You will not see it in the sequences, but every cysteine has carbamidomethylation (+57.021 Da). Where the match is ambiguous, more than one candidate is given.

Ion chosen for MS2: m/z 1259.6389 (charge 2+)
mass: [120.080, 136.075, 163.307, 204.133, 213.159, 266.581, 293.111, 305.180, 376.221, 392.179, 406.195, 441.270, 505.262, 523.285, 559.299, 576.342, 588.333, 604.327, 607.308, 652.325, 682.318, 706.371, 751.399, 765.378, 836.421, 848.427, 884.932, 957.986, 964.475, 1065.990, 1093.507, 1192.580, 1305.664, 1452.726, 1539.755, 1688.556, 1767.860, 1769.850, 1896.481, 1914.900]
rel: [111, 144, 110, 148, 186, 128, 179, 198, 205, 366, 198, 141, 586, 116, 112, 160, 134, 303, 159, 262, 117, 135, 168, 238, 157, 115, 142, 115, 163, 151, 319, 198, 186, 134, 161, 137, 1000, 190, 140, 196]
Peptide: VLYEVFPMSFLVEQAGGQAFTGK - secure
Calculated mass: 2517.2614 Da
Precursor mass error: +0.7 ppm
Explained intensity: 71%
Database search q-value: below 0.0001
Protein's organism: Marchantia polymorpha
Order not fixed by the main ion series: V1-L2, P7-M8, G16-Q18, A19-F20, G22-K23
What each peak is:
* 1767.86 = y17
* 505.26 = b4
* 392.18 = internal YEV
* 1093.51 = y11
* 604.33 = b5
* 765.38 = y8
* 376.22 = b3
* 1192.58 = y12
* 406.20 = internal LYE
* 305.18 = y3
* 1914.90 = y18
* 1305.66 = y13
* 213.16 = b2
* 293.11 = internal YE
* 751.40 = b6
* 964.48 = y10
* 1539.76 = y15
* 836.42 = y9
* 204.13 = y2
* 136.08 = immonium Y
* 1452.73 = y14
* 523.29 = y5
* 957.99 = y18++
* 120.08 = immonium F

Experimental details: This one is from Marchantia polymorpha. Sample details: run type: fraction series; material: thallus with rhizoids; pooled conditions: Tak-1, Tak-2, Mpfer-1, Mpmri-1; extract: strong cation exchange fractionation; fraction: SCX fraction 8. Digested with trypsin. Acquired on Q Exactive Plus with HCD.